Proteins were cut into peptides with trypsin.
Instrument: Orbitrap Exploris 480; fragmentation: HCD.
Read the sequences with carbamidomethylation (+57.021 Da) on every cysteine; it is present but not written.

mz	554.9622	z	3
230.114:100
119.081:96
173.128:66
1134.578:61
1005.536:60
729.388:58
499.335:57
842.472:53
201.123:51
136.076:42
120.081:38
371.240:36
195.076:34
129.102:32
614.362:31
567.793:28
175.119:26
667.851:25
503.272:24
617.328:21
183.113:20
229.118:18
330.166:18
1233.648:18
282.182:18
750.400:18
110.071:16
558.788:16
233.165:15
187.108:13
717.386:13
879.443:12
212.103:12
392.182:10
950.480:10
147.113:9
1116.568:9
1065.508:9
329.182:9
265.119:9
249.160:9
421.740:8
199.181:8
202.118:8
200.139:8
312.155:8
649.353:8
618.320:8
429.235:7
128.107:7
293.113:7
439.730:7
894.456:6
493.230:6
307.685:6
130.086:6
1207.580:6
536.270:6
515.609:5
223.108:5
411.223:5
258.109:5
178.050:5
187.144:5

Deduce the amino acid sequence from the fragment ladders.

In neutral form, the 3+ precursor at m/z 554.9622 has a mass of 1661.865 Da.

Beginning at water plus a proton (19.018), read the y ions from the C-terminus:
y1 175.119: +156.101 = R
y3 371.240: +196.121 = possibly P + V (order not shown)
y4 499.335: +128.095 = K
y5 614.362: +115.027 = D
y6 729.388: +115.026 = D
y7 842.472: +113.084 = L/I
y8 1005.536: +163.064 = Y
y9 1134.578: +129.042 = E
y10 1233.648: +99.070 = V
Taking the last y ion from MH+ leaves 429.22 = an unread stretch

b ladder, starting at 1.007 for a proton, read from the N-terminus:
b2 230.114: +229.107 = possibly Q + T (order not shown)
b3 329.182: +99.068 = V

The complement of y 1233.648 lies 101.05 from b 329.182: T

These steps get as far as {229.107}VTVEYLDDK{196.121}R, leaving the gaps open. L is written for L/I.

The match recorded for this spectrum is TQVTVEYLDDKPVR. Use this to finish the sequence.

229.107 = TQ (calculated 229.106)
196.121 = PV (calculated 196.121)
Total: 1661.862 Da calculated, 1661.865 Da from the precursor.

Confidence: 99%
Peak identities:
ion	m/z
Y immonium	136.076
VT-CO internal	173.128
y1	175.119
VT-H2O internal	183.113
VT internal	201.123
a2	202.118
b2-H2O	212.103
VE internal	229.118
b2	230.114
EY-CO internal	265.119
EY internal	293.113
y5^2	307.685
b3-NH3	312.155
b3	329.182
TVE internal	330.166
y3	371.240
VEY internal	392.182
y7^2	421.740
VTVE internal	429.235
TVEY internal	493.230
y4	499.335
y8^2	503.272
y9-H2O^2	558.788
y9^2	567.793
y5	614.362
y10^2	617.328
y11^2	667.851
y12^2	717.386
y6	729.388
y7	842.472
y8	1005.536
y9-H2O	1116.568
y9	1134.578
y10	1233.648